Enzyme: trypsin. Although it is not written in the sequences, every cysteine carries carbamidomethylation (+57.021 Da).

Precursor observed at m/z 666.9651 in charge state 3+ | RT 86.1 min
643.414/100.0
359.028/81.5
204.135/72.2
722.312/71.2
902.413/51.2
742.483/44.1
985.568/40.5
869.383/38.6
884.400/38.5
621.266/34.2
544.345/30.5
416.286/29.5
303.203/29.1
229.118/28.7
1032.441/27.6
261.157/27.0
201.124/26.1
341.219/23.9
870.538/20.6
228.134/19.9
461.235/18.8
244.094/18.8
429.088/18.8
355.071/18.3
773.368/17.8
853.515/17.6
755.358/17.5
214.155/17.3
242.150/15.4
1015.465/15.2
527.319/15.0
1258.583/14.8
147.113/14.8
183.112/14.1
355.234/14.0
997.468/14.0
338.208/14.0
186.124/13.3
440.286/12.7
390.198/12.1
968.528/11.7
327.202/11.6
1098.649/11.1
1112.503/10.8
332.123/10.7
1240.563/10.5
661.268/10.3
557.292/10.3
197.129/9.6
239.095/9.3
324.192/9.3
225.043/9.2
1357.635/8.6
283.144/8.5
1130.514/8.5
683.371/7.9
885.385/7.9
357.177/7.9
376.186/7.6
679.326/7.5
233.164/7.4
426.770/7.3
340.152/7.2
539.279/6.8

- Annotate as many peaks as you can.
  y1 147.113, y2-H2O 186.124, a2 201.124, y2 204.135, b2 229.118, internal EGG 244.094, y3 261.157, b3-H2O 324.192, internal LFD 376.186, y4 390.198, y5 461.235, y6 621.266, y7 722.312, y8 869.383, y9 1032.441, b9-H2O 1112.503, b9 1130.514

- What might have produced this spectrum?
  EVLFDSFEYFTCAEGGK - 99%
Probably mixed in: QLLSDSEELDQVVQLVGK/3 at m/z 667.35, with b2 242.150, y3 303.203, b3 355.234, y4 416.286, y5 544.345, b5 557.292, y6 643.414, y7 742.483, b7 773.368, y8 870.538, b8 902.413, y9 985.568, y10 1098.649, b11 1258.583